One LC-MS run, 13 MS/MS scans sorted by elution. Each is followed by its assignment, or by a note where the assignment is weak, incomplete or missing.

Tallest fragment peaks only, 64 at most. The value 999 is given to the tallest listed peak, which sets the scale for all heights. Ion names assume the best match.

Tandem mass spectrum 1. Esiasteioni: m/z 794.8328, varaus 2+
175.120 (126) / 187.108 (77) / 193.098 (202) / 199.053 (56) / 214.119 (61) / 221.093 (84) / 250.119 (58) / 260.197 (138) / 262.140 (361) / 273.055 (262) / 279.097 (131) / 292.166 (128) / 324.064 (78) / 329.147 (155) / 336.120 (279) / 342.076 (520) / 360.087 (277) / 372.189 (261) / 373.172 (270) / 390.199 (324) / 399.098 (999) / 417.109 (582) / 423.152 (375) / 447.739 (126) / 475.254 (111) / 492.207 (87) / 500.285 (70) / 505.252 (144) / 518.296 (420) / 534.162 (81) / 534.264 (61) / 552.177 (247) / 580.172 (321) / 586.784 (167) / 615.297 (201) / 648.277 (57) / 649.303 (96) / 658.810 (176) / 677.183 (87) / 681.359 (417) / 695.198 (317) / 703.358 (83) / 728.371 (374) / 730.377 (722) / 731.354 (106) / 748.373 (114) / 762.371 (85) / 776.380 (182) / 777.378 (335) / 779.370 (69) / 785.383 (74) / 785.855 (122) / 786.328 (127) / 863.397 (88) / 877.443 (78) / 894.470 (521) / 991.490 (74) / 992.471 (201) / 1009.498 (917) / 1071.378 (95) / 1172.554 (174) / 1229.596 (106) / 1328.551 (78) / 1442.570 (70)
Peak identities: 399.098 b4-H2O | 1009.498 y8 | 417.109 b4 | 894.470 y7 | 342.076 b3-H2O | 518.296 y4 | 681.359 y5 | 423.152 int(SGYD) | 262.140 y2 | 390.199 y3 | 580.172 b5 | 695.198 b6 | 336.120 int(GYD) | 360.087 b3 | 373.172 y3-NH3 | 273.055 b2 | 372.189 y3-H2O | 552.177 a5 | 193.098 int(GY-CO) | 992.471 y8-NH3 | 615.297 y10^2 | 658.810 y11^2 | 1172.554 y9 | 586.784 y9^2 | 329.147 int(DVN) | 505.252 y8^2 | 279.097 int(YD) | 292.166 int(YK) | 786.328 parent-NH3^2 | 447.739 y7^2 | 1071.378 b9 | 492.207 int(YDVN) | 677.183 b6-H2O | 221.093 int(GY) | 877.443 y7-NH3 | 991.490 y8-H2O | 500.285 y4-H2O | 214.119 int(VN)
Peptide call: C(pyrocam)ESGYDVNYKQDK (favoured)

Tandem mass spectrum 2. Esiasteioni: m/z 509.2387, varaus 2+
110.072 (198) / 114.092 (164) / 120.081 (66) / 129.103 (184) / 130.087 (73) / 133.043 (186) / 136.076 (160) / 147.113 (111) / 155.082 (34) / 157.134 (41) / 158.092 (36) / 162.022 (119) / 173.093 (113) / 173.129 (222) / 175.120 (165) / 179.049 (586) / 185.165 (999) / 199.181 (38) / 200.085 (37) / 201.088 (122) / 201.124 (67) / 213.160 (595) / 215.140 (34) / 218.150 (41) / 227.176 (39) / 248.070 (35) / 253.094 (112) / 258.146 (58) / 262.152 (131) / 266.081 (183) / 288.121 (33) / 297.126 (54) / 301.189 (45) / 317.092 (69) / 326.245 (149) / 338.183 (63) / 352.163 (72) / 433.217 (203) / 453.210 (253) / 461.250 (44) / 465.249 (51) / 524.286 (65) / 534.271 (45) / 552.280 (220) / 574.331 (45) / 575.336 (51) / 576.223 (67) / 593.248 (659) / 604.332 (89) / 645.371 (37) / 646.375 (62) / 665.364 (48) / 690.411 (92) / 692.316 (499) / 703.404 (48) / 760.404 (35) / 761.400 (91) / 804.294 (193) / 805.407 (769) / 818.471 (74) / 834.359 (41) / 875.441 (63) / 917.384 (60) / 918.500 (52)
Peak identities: 179.049 y1 | 453.210 b4 | 173.129 a2 | 552.280 b5 | 110.072 imm. H | 133.043 imm. C(cam) | 266.081 y2 | 352.163 int(HDV) | 201.124 b2 | 524.286 a5 | 338.183 b3 | 465.249 int(IHDV) | 665.364 b6 | 534.271 b5-H2O | 248.070 y2-H2O
Peptide call: SIHDVISSC(cam) (secure)
Molecular formula: C41H68N12O16S; Intensity explained: 24%; Cleavages seen: 7 of 8; Specificity: one end was not made by the enzyme; Order taken from the database: S1-I2

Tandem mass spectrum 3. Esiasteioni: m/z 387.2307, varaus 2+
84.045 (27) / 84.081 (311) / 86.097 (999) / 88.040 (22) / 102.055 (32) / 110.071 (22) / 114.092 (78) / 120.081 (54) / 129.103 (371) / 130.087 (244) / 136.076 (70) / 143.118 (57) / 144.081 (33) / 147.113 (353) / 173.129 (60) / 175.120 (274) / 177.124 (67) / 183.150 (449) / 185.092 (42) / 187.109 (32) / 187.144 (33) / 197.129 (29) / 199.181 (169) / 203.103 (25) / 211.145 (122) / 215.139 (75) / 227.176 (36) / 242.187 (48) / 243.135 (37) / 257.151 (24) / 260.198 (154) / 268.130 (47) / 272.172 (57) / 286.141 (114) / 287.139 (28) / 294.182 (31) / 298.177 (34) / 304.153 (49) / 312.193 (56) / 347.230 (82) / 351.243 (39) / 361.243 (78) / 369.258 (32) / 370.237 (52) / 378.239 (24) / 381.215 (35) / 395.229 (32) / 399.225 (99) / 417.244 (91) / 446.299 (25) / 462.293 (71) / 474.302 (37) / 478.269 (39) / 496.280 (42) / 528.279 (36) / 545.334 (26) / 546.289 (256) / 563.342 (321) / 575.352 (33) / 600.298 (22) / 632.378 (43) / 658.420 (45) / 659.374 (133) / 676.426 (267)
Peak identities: 86.097 imm. L/I | 175.120 y1 | 114.092 a1 | 632.378 y6 | 474.302 y4 | 575.352 y5 | 395.229 b4-H2O
Peptide call: (ac)-VGTIVSR (uncertain) / LGDLNIK selected as M+1 (outside chance)

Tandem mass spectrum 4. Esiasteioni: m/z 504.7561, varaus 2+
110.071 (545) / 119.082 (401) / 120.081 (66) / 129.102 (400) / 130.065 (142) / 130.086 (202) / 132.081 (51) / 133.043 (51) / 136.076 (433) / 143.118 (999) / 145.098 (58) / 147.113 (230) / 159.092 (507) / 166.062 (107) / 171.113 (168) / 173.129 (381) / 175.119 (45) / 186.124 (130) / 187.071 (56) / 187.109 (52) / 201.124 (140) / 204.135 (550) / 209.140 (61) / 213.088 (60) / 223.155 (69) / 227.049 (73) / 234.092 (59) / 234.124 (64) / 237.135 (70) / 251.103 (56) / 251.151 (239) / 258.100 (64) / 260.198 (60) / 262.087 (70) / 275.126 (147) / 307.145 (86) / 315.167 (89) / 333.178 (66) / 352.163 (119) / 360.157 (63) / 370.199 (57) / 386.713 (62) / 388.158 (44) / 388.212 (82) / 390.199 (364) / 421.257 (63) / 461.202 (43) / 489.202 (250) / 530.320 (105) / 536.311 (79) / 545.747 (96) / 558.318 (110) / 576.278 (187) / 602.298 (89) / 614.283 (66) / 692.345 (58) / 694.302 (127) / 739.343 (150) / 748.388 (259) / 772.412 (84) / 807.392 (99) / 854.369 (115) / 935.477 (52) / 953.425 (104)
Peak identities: 129.102 y1-H2O | 173.129 a2 | 147.113 y1 | 130.086 y1-NH3 | 201.124 b2 | 694.302 y5 | 807.392 y6 | 307.145 y2 | 133.043 imm. C(cam)
Peptide call: SLIC(cam)NLC(cam)K selected as M+1 (uncertain)

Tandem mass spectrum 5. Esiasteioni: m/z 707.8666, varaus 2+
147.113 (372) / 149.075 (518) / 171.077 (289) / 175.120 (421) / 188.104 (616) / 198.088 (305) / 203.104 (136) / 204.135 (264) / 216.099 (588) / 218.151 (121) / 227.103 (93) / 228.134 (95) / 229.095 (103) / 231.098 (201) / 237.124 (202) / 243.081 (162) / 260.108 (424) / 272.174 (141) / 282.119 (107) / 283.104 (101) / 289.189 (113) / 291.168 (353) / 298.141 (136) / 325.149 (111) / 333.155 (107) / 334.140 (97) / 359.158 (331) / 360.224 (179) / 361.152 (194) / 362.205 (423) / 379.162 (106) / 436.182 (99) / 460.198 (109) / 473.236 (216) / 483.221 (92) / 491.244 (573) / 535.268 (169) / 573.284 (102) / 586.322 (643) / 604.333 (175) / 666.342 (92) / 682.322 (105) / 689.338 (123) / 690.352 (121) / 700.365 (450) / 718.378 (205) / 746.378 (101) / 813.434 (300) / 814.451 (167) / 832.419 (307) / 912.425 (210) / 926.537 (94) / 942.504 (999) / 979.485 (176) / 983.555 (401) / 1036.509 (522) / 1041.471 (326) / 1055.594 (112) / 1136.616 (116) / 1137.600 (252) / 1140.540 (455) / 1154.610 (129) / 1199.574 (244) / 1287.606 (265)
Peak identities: 942.504 y8 | 175.120 y1 | 359.158 b3 | 231.098 b2 | 203.104 a2 | 1055.594 y9 | 746.378 y6
Peptide call: TEQLPVQVQESR selected as M+1 (uncertain)

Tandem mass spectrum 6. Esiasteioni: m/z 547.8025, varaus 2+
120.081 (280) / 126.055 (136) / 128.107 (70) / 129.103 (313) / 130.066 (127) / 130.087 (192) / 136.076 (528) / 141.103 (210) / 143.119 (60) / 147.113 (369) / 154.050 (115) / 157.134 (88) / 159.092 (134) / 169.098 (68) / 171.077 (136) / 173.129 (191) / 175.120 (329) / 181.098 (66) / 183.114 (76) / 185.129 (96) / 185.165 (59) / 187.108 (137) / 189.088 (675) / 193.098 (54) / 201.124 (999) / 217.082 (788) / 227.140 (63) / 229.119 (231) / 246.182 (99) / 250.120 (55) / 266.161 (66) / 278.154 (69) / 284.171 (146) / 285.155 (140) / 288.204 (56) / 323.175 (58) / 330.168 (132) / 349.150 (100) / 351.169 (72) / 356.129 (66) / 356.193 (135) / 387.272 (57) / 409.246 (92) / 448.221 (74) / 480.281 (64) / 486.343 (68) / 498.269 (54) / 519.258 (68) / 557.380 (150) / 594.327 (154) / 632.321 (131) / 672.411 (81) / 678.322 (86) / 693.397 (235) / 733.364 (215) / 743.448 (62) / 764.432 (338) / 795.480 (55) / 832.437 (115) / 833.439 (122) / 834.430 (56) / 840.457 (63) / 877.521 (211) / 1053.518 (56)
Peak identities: 217.082 b2 | 189.088 a2 | 136.076 imm. Y | 147.113 y1 | 764.432 y7 | 129.103 y1-H2O | 693.397 y6 | 877.521 y8 | 130.087 y1-NH3 | 594.327 y5 | 285.155 int(AVN) | 356.193 int(AVNA) | 330.168 b3 | 349.150 int(NAY) | 246.182 y2 | 409.246 y3 | 448.221 int(VNAY) | 480.281 y4
Peptide call: SELAVNAYVK selected as M+1 (secure)
Molecular formula: C49H80N12O16; Intensity explained: 45%; Cleavages seen: 8 of 9; Order taken from the database: S1-E2

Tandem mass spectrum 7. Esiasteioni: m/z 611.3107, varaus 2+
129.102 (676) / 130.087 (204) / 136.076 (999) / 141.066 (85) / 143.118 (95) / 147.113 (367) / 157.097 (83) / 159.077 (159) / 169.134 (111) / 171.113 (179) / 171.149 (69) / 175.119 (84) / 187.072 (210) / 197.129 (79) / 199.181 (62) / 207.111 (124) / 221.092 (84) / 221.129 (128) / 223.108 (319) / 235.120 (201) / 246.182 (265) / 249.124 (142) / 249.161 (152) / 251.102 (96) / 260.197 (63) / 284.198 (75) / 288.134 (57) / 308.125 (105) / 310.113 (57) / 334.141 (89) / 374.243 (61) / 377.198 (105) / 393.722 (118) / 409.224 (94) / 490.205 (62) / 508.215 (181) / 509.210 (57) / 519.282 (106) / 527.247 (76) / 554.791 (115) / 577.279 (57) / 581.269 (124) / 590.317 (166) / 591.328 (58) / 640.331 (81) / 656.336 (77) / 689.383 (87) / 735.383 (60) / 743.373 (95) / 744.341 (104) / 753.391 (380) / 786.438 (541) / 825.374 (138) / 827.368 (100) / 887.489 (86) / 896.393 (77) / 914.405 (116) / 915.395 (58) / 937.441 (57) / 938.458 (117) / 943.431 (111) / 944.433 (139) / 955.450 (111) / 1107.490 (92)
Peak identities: 129.102 y1-H2O | 786.438 y7 | 147.113 y1 | 187.072 b2 | 130.087 y1-NH3 | 590.317 y5 | 159.077 a2 | 393.722 y7^2 | 334.141 b3 | 689.383 y6 | 887.489 y8 | 640.331 int(PVTDNI) | 527.247 int(PVTDN) | 260.197 y2 | 374.243 y3
Peptide call: GEFTPVTDNIK selected as M+1 (secure)
Molecular formula: C54H85N13O19; Intensity explained: 32%; Cleavages seen: 8 of 10; Order taken from the database: G1-E2, T7-D8

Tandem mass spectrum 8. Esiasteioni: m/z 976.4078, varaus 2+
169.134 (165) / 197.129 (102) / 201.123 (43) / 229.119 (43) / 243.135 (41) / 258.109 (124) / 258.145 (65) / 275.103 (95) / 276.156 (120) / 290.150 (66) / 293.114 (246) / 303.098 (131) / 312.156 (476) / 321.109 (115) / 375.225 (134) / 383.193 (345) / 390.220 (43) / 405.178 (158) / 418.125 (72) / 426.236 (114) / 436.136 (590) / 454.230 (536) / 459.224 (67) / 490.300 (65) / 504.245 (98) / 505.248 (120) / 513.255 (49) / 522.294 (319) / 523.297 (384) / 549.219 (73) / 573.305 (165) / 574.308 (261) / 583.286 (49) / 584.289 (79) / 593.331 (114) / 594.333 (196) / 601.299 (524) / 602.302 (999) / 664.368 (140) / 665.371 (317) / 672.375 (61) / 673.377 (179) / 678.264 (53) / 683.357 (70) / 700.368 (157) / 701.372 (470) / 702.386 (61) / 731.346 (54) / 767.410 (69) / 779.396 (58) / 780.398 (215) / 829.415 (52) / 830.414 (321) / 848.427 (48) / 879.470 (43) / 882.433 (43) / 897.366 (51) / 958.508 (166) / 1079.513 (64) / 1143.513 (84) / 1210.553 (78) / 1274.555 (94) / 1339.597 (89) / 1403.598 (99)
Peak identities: 436.136 b3 | 293.114 a2 | 303.098 b2-H2O | 321.109 b2 | 1403.598 y11 | 1274.555 y10 | 1339.597 y11-CH4SO | 1143.513 y9 | 1210.553 y10-CH4SO | 549.219 b4 | 418.125 b3-H2O | 767.410 y6 | 490.300 y4 | 1079.513 y9-CH4SO | 678.264 b5 | 882.433 y7
Peptide call: (ac)-DYDIEMNM(ox)DNYTNKK (favoured)

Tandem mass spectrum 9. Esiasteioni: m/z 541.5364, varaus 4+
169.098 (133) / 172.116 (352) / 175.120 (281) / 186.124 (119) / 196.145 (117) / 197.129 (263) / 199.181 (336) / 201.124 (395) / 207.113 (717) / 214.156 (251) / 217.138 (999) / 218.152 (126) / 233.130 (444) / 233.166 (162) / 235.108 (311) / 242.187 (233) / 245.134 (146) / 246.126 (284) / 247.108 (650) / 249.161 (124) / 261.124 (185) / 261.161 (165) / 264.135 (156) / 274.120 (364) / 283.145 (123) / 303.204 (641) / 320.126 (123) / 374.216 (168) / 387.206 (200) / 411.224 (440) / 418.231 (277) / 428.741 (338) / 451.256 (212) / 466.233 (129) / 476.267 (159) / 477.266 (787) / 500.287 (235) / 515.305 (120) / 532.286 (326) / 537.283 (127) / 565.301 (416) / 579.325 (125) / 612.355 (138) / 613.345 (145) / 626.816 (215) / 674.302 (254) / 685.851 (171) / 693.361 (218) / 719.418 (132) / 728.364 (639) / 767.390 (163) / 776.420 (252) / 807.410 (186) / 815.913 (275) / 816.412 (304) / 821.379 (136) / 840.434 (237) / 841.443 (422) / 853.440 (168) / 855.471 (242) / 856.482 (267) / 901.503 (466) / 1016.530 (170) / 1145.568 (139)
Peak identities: 303.204 y3 | 728.364 y6 | 841.443 y7 | 565.301 y5 | 274.120 b2-H2O | 816.412 y13^2+i | 418.231 y4 | 815.913 y13^2 | 626.816 y10-NH3^2 | 387.206 b3-H2O | 685.851 y11^2 | 767.390 y12^2 | 264.135 a2 | 612.355 b5-H2O | 537.283 parent-NH3^4 | 320.126 int(FDG) | 515.305 b4-H2O
Peptide call: QYLKPYTQDK(cam)LYFDGVK (favoured) / QYLKPYTQD(cam)KLYFDGVK (outside chance)

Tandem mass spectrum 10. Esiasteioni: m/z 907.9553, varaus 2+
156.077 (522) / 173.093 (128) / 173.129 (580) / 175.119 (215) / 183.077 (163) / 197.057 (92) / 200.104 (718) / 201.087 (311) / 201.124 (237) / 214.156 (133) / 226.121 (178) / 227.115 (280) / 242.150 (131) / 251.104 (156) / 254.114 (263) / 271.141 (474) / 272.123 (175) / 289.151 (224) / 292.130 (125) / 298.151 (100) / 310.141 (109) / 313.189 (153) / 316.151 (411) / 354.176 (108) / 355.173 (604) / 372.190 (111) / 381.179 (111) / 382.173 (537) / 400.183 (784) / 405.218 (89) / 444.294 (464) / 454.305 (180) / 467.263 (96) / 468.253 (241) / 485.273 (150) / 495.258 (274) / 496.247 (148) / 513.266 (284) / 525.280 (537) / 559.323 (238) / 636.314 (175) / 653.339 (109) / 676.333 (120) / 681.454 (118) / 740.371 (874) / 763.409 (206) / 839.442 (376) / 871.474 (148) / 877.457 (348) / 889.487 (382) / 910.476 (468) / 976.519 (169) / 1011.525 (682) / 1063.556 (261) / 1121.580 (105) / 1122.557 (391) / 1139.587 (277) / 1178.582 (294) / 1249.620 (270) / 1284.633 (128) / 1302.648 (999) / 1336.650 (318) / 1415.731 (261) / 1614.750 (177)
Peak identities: 1302.648 y13 | 740.371 y8 | 400.183 b4 | 200.104 int(AQ) | 1011.525 y11 | 355.173 y4 | 382.173 b4-H2O | 525.280 y6 | 156.077 y1 | 271.141 int(AAQ) | 910.476 y10 | 1122.557 y12-NH3 | 839.442 y9 | 201.087 b2 | 513.266 b5 | 227.115 y2 | 1139.587 y12 | 495.258 b5-H2O | 254.114 b3-H2O | 1415.731 y14 | 468.253 y5 | 272.123 b3 | 636.314 y7-NH3 | 183.077 b2-H2O | 313.189 int(AQI) | 485.273 a5 | 496.247 b5-NH3 | 214.156 int(QI-CO) | 242.150 int(QI) | 1284.633 y13-H2O | 173.093 a2 | 292.130 int(YQ) | 676.333 b6 | 372.190 a4 | 653.339 y7 | 1121.580 y12-H2O | 298.151 y3
Peptide call: EAAQIYQTAVSQGIGAAH (secure)
Molecular formula: C78H123N23O27; Intensity explained: 67%; Cleavages seen: 16 of 17; Specificity: one end was not made by the enzyme; Order taken from the database: E1-A2

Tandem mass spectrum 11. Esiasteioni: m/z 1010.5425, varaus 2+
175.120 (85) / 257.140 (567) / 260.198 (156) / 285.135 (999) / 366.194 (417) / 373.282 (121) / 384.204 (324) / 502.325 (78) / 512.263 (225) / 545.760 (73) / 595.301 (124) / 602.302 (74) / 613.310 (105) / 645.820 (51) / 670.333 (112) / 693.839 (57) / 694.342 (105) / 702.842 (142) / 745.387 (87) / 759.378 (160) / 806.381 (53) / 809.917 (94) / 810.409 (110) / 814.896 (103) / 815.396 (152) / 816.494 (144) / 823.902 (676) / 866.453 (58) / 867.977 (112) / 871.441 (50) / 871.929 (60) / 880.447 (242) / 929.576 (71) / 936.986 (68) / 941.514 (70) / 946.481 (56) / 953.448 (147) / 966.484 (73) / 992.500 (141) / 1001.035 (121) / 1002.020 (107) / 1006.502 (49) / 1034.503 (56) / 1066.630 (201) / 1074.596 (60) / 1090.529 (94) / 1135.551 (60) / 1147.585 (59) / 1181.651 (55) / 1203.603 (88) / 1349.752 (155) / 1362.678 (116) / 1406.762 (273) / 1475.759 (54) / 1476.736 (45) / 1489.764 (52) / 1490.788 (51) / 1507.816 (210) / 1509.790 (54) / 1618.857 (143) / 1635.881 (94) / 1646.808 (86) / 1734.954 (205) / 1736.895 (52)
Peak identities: 285.135 b2 | 823.902 b15^2 | 257.140 a2 | 366.194 b3-H2O | 384.204 b3 | 1406.762 y13 | 880.447 b16^2 | 512.263 b4 | 1507.816 y14 | 1734.954 y16 | 1066.630 y9 | 759.378 b14^2 | 260.198 y2 | 1349.752 y12 | 815.396 b15-NH3^2 | 953.448 b9 | 816.494 y7 | 1618.857 y15-NH3 | 702.842 b13^2 | 595.301 b5-H2O | 373.282 y3 | 1001.035 parent-H2O^2 | 670.333 b6 | 867.977 y16^2 | 613.310 b5 | 694.342 b13-H2O^2+i | 814.896 b15-H2O^2 | 1635.881 y15 | 809.917 y15-NH3^2 | 1203.603 b11 | 1646.808 b15 | 502.325 y4 | 602.302 b11^2 | 545.760 b10^2 | 929.576 y8 | 941.514 y17^2 | 936.986 b17^2 | 871.929 b16-NH3^2 | 693.839 b13-H2O^2 | 1181.651 y10 | 645.820 b12^2 | 1490.788 y14-NH3 | 871.441 b16-H2O^2
Peptide call: HFVQTGPADHLSNLEILK selected as M+1 (secure)
Molecular formula: C91H143N25O27; Intensity explained: 83%; Cleavages seen: 16 of 17; Order taken from the database: P7-A8

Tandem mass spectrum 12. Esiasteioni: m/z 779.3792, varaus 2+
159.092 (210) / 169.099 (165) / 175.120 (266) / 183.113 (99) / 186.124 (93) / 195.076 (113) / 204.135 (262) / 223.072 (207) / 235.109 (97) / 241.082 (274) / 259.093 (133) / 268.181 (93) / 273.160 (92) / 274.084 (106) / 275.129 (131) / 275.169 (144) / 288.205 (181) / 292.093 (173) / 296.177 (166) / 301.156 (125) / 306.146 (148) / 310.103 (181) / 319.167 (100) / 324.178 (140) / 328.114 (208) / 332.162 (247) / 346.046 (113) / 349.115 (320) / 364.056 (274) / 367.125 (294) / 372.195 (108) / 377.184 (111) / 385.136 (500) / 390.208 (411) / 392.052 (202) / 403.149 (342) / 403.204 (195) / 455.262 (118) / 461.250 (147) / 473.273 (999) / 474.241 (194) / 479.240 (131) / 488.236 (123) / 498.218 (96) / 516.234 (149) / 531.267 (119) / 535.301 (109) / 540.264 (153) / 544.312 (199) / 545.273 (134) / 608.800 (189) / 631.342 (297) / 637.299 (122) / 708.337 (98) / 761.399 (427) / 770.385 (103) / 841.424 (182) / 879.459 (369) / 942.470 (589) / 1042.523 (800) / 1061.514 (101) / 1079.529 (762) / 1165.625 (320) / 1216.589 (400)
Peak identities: 473.273 y5 | 1042.523 y10 | 385.136 b4-H2O | 879.459 y9 | 403.149 b4 | 631.342 y7 | 241.082 b2-H2O | 204.135 y2 | 328.114 b3-H2O | 544.312 y6 | 516.234 b5 | 306.146 int(FSA) | 275.169 y3 | 259.093 b2 | 488.236 a5 | 455.262 y5-H2O | 498.218 b5-H2O | 186.124 y2-H2O
Peptide call: (ac)-ESSGIYTFSAPTAGK (probable)
Molecular formula: C69H104N16O25; Intensity explained: 36%; Cleavages seen: 9 of 14; Order taken from the database: E1-S2, S3-G4, T7-F8, P11-T12, G14-K15

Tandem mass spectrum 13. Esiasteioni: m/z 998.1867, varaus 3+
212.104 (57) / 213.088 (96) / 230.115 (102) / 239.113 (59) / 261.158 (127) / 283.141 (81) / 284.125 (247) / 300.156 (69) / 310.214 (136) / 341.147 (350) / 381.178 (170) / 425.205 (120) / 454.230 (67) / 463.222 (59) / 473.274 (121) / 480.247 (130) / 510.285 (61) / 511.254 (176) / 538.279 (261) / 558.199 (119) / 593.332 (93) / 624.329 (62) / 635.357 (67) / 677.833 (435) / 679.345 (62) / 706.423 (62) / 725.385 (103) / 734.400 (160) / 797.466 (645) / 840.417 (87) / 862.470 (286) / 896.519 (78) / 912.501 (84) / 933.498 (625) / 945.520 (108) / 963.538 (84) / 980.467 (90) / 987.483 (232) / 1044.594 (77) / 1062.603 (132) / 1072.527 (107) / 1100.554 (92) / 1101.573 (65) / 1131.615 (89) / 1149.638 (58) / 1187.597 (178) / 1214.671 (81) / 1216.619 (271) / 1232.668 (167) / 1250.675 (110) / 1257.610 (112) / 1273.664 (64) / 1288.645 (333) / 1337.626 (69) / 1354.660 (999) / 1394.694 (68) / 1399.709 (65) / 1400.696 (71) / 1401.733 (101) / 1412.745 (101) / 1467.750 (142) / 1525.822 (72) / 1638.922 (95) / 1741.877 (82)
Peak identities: 341.147 int(PDQ) | 1288.645 y11 | 862.470 b8 | 987.483 y8 | 1187.597 y10 | 511.254 y4 | 1232.668 b12-H2O | 310.214 int(PIV) | 1062.603 b10 | 261.158 y2 | 1250.675 b12 | 945.520 b9-H2O | 725.385 y6 | 1401.733 y12 | 1100.554 y9 | 1131.615 b11-H2O | 840.417 y7 | 963.538 b9 | 1741.877 y15 | 1044.594 b10-H2O | 454.230 int(PDQI) | 635.357 b6 | 624.329 y5 | 463.222 int(SIFD) | 1149.638 b11
Peptide call: LSSHPIVQTVSTPDQITSIFDTISYNK selected as M+1 (secure)
Molecular formula: C133H211N33O45; Intensity explained: 34%; Cleavages seen: 16 of 26; Order taken from the database: L1-I6, V7-Q8, P13-Q15, S24-Y25, N26-K27

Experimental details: The sample was prepared from Bombyx mori. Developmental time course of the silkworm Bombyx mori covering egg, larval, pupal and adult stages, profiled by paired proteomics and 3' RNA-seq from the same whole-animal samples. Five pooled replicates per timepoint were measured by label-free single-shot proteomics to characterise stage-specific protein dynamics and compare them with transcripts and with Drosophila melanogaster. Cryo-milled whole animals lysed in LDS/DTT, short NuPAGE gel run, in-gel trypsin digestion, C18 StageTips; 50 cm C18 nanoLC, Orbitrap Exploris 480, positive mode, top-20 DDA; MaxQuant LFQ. Sample conditions: material: whole animal; time: pupa, day 3 post-pupation; stage: pupa. Cleavage enzyme: trypsin. Which instrument and fragmentation? Orbitrap Exploris 480 and HCD.